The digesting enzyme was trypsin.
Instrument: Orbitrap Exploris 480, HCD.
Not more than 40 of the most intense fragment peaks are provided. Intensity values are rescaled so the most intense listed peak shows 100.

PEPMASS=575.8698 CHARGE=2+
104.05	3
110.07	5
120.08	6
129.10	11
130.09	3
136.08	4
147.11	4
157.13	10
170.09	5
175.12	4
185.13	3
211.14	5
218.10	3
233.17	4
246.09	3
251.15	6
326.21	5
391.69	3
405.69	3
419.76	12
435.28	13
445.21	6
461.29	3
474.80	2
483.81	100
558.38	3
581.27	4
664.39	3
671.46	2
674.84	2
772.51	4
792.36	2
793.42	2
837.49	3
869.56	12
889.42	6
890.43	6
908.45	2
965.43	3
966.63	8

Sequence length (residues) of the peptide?
The peptide has 11 residues.

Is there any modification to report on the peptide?
No modifications to list.

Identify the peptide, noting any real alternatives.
{"AIPPTLAALRK": 0.99}

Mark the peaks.
129.10 y1-H2O | 130.09 y1-NH3 | 147.11 y1 | 157.13 a2 | 185.13 b2 | 211.14 int IP | 435.28 y8(2+) | 474.80 y9-H2O(2+) | 483.81 y9(2+) | 671.46 y6 | 772.51 y7 | 869.56 y8

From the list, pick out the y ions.
y1, y6, y7, y8 and y9.

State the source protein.
Mammalian cell entry related domain protein (Amuc_0161, B2ULW1), residues 256 to 266.

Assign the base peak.
The annotation at m/z 483.81 is y9(2+), which stands for the last 9 residues (PPTLAALRK), charge 2+.

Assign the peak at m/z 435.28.
It is y8(2+) at m/z 435.28: the last 8 residues (PTLAALRK), charge 2+.